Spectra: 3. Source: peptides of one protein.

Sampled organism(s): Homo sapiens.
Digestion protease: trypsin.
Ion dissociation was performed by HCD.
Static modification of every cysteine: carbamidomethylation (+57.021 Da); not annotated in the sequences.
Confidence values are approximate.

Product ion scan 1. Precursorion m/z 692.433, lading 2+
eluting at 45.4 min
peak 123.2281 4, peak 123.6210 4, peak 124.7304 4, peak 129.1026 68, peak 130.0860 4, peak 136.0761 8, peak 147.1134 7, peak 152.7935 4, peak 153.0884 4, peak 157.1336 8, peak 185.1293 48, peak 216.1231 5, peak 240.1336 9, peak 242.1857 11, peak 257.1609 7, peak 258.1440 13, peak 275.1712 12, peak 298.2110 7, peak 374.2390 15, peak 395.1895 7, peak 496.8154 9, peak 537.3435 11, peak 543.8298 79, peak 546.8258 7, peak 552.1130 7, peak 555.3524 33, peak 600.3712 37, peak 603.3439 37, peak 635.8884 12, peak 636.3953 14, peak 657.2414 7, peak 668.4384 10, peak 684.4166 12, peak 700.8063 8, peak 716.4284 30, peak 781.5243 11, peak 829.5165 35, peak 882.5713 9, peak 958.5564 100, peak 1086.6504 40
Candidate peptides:
  IAIKEILTQVQK, 0.99
Explained peaks: y1-H2O 129.1026, y1-NH3 130.0860, y1 147.1134, a2 157.1336, b2 185.1293, internal-IK 242.1857, y2-H2O 257.1609, y2-NH3 258.1440, y2 275.1712, b3 298.2110, y3 374.2390, b9-H2O++ 496.8154, b5-H2O 537.3435, y9++ 543.8298, b5 555.3524, y10++ 600.3712, y5 603.3439, y11++ 635.8884, y11++ M+1 636.3953, b6 668.4384, y6 716.4284, b7 781.5243, y7 829.5165, b8 882.5713, y8 958.5564, y9 1086.6504

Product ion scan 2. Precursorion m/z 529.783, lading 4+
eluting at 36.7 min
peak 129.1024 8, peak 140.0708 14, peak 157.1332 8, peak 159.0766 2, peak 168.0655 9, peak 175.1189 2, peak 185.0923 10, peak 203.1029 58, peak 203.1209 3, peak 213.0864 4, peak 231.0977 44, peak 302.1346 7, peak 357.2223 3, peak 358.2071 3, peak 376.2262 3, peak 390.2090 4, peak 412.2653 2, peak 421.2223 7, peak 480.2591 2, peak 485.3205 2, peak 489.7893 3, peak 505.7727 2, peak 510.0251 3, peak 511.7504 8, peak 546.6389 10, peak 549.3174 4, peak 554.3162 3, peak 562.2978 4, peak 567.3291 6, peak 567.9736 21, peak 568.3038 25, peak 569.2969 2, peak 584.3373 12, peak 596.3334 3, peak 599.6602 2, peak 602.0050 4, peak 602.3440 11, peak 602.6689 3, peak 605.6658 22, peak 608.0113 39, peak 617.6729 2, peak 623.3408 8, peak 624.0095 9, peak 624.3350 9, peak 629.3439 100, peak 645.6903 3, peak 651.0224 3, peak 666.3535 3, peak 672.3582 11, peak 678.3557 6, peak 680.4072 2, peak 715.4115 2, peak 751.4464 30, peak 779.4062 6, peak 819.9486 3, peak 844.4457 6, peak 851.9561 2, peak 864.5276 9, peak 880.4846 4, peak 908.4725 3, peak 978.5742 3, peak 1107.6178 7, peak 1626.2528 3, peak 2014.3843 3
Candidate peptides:
  TEAIARPLEINETEKVM(ox)R, 0.99
Explained peaks: y1 175.1189, a2 203.1029, b2-H2O 213.0864, b2 231.0977, b3 302.1346, y3-CH4SO 357.2223, y6-CH4SO++ 358.2071, y6++ 390.2090, internal-AIAR 412.2653, y3 421.2223, y4-CH4SO 485.3205, y8++ 511.7504, y4 549.3174, y14+++ 567.9736, y14+++ M+1 568.3038, y15+++ 605.6658, y16+++ 629.3439, y17+++ 672.3582, y5 678.3557, y6-CH4SO 715.4115, y6 779.4062

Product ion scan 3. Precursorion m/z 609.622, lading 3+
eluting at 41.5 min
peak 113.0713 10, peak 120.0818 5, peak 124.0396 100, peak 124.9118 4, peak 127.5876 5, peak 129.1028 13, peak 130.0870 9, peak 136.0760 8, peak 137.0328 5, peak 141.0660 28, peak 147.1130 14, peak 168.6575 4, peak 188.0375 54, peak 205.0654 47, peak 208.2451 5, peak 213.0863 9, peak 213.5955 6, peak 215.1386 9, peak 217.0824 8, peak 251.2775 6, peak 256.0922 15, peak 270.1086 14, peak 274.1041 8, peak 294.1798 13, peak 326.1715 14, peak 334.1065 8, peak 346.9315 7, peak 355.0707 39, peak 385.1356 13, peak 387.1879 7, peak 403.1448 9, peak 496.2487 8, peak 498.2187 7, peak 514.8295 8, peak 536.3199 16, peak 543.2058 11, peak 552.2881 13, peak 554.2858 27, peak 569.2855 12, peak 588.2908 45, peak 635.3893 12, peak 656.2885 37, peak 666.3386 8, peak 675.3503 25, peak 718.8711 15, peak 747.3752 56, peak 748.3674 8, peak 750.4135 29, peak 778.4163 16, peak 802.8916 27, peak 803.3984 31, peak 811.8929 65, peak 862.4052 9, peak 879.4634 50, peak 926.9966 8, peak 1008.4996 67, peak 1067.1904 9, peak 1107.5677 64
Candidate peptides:
  GM(ox)EGSEIVEEDVNKFK, 0.99
Explained peaks: imm F 120.0818, y1-H2O 129.1028, y1-NH3 130.0870, b2-CH4SO 141.0660, y1 147.1130, b2 205.0654, internal-SE 217.0824, internal-EGS-H2O 256.0922, b3-CH4SO 270.1086, internal-EGS 274.1041, y2 294.1798, b3 334.1065, internal-GSEI 387.1879, internal-EGSE 403.1448, y8-NH3++ 496.2487, y4 536.3199, b6-CH4SO 543.2058, y9++ 554.2858, parent-CH4SO+++ 588.2908, y5 635.3893, b7-CH4SO 656.2885, y11-H2O++ 666.3386, y11++ 675.3503, y12++ 718.8711, y13++ 747.3752, y6 750.4135, y14-H2O++ 802.8916, y14-NH3++ 803.3984, y14++ 811.8929, y7 879.4634, y8 1008.4996, y9 1107.5677

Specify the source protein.
Clusterin-associated protein 1 (CLUAP1, Q96AJ1).

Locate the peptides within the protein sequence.
GMEGSEIVEEDVNKFK (112-127), TEAIARPLEINETEKVMR (169-186), IAIKEILTQVQK (187-198).

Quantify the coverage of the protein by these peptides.
46 of its 413 residues (11%).